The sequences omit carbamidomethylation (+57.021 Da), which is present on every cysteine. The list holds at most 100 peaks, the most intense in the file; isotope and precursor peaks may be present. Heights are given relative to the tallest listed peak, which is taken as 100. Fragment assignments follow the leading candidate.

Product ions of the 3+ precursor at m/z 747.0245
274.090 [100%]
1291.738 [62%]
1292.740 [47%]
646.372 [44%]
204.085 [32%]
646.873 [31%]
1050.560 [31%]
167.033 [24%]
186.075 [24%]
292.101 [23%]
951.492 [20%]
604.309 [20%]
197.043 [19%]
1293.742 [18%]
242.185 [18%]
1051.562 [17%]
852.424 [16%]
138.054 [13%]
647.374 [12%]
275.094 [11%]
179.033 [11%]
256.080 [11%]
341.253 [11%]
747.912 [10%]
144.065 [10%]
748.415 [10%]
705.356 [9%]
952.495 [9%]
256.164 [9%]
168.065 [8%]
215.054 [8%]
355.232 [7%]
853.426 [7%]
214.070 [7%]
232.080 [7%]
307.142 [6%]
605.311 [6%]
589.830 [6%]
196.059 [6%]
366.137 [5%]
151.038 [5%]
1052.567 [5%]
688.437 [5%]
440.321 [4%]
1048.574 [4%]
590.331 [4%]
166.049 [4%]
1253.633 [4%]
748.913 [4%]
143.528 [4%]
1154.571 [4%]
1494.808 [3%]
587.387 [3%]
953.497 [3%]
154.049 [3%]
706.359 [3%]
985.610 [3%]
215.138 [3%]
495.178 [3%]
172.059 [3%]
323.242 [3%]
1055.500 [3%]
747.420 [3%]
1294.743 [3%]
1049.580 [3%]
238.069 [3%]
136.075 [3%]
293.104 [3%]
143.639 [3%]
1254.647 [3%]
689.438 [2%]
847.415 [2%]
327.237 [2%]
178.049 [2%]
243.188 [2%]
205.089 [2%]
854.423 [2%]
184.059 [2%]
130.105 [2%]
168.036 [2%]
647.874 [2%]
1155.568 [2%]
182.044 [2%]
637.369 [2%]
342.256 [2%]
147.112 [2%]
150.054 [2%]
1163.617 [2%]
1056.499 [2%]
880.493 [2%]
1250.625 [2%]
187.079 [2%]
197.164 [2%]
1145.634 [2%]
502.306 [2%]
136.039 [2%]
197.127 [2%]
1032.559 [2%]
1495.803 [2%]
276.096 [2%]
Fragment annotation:
147.112	y1 +K
307.142	y2 +C
604.309	y5 +PSI
705.356	y6 +T
852.424	y7 +F
951.492	y8 +V
1050.560	y9 +V
589.830	y10(2+) +K
242.185	b2 +IK
341.253	b3 +V
440.321	b4 +V
587.387	b5 +F
688.437	b6 +T
985.610	b9 +PSI
1145.634	b10 +C
323.242	b3-H2O
138.054	HexNAc fragment
144.065	HexNAc fragment
168.065	HexNAc-2H2O
186.075	HexNAc-H2O
204.085	HexNAc
274.090	NeuAc-H2O
292.101	NeuAc
366.137	HexHexNAc
646.372	Y0(2+)
1291.738	Y0
1494.808	Y1
327.237	internal KVV
187.079	HexNAc-H2O 13C
205.089	HexNAc 13C
243.188	b2 13C
275.094	NeuAc-H2O 13C
276.096	NeuAc-H2O 13C2
293.104	NeuAc 13C
342.256	b3 13C
590.331	y10(2+) 13C
605.311	y5 13C
646.873	Y0(2+) 13C
647.374	Y0(2+) 13C2
647.874	Y0(2+) 13C3
689.438	b6 13C
706.359	y6 13C
853.426	y7 13C
854.423	y7 13C2
952.495	y8 13C
953.497	y8 13C2
1051.562	y9 13C
1052.567	y9 13C2
1292.740	Y0 13C
1293.742	Y0 13C2
1294.743	Y0 13C3
1495.803	Y1 13C
Matches:
* IKVVFTPSICK and O-linked sugar of composition HexNAc1Hex1NeuAc2 (+947.323 Da), position not fixed by the fragments | high, 90%

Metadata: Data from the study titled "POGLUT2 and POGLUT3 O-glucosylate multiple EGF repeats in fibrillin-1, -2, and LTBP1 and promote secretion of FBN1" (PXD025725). This sample is of Homo sapiens origin. Proteins were subjected to digestion with trypsin. Fragmentation was carried out by HCD, with Q Exactive as the instrument.